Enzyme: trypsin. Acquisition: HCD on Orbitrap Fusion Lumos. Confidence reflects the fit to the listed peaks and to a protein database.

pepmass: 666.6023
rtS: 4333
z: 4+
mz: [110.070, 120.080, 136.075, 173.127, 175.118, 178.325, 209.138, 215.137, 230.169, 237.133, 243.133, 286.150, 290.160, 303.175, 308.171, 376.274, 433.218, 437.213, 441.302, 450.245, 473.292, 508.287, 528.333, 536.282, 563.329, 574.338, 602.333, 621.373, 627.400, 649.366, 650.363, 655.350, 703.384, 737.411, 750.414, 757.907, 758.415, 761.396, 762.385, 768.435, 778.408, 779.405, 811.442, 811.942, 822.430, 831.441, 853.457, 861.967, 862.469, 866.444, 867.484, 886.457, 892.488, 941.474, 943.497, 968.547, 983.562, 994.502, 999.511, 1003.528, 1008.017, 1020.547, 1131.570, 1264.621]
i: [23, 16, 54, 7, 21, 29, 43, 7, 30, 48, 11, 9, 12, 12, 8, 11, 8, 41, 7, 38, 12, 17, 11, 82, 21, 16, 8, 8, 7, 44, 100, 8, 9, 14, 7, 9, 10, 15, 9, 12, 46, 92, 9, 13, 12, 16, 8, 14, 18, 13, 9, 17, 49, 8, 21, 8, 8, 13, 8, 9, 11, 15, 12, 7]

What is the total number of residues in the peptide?
20 amino acid residues.

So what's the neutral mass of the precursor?
2662.380 Da. Working: subtract the proton mass 1.00728 from the m/z, then multiply by 4.

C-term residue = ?
Arginine, symbol R.

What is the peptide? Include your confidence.
HVAEVLEYTK(tmt)DEQLESLFQR (near certain, 99%)

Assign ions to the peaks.
mz,ion
110.07,immonium H
120.08,immonium F
136.08,immonium Y
175.12,y1
209.14,a2
215.14,int. LE-CO
230.17,whole tag
237.13,b2
243.13,int. LE
286.15,y2-NH3
290.16,b3-H2O
303.18,y2
308.17,b3
433.22,y3-NH3
437.21,b4
450.25,y3
473.29,int. K(tmt)D
508.29,a5
536.28,b5
563.33,y4
574.34,int. TK(tmt)D
602.33,int. K(tmt)DE
621.37,a6
649.37,b6
650.36,y5
703.38,int. TK(tmt)DE
750.41,a7
757.91,b11^2
758.42,b11^2 iso1
761.40,y6-H2O
762.39,y6-NH3
778.41,b7
779.41,y6
811.44,y11^2
811.94,y11^2 iso1
822.43,b12^2
853.46,y12-NH3^2
861.97,y12^2
862.47,y12^2 iso1
886.46,b13^2
892.49,y7
941.47,b8
943.50,y13^2
999.51,y14-NH3^2
1003.53,y8-NH3
1008.02,y14^2
1020.55,y8
1131.57,y9-H2O
1264.62,y10

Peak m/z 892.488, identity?
m/z: 892.488 | Ion: y7 | Description: the last 7 residues (LESLFQR), charge 1+

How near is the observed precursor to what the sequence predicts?
Error in ppm: -0.2 (calculated m/z 666.6024).